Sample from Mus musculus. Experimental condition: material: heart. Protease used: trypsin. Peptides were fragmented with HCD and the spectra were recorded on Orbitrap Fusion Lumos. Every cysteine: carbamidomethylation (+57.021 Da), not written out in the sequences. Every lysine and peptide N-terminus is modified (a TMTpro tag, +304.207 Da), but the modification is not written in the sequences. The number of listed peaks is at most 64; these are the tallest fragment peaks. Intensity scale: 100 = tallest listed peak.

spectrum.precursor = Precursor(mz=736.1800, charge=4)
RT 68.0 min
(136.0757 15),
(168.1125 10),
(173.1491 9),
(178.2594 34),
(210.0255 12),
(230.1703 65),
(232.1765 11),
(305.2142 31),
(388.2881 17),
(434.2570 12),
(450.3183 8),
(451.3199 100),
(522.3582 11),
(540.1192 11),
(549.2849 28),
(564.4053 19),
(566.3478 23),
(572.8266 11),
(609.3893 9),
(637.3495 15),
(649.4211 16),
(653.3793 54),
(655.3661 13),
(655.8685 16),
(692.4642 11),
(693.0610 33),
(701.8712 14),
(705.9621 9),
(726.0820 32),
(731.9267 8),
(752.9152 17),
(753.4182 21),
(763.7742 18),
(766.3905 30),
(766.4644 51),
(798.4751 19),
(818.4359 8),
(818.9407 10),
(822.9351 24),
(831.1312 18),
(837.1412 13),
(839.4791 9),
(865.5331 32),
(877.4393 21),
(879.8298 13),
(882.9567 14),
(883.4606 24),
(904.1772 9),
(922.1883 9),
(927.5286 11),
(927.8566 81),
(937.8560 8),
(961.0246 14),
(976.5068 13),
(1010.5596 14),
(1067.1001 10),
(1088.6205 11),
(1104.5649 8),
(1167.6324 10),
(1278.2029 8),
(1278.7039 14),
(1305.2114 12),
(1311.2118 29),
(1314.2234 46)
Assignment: EDKYEEEIKVLSDK (confident, 99%)
Mods: only the fixed ones
Elemental formula: C107[13C]28H221N21[15N]8O41
Theoretical neutral mass: 2940.6802 Da
Precursor mass error: +3.6 ppm
Explained intensity: 46%
Protein match: Tropomyosin alpha-1 chain (Tpm1, P58771)
Location: 218-231
Taxon: Mus musculus
Measured neutral mass: 2940.691 Da
Peaks accounted for: Y immonium = 136.0757, whole tag = 305.2142, b1 = 434.2570, y1 = 451.3199, b2 = 549.2849, y2 = 566.3478, b4++ = 572.8266, b5++ = 637.3495, y6++ = 649.4211, y3 = 653.3793, b9+++ = 693.0610, b6++ = 701.8712, y7++ = 705.9621, b10+++ = 726.0820, p-NH3++++ = 731.9267, b11+++ = 763.7742, b7++ = 766.3905, y4 = 766.4644, y12+++ = 798.4751, b8++ = 822.9351, b13+++ = 831.1312, y5 = 865.5331, b10++ = 1088.6205
Likely co-fragmented peptide: AEEWGVQYVETSAK (3+), giving y2 = 522.3582, y3 = 609.3893, y5 = 839.4791, b5 = 877.4393, b6 = 976.5068, b7 = 1104.5649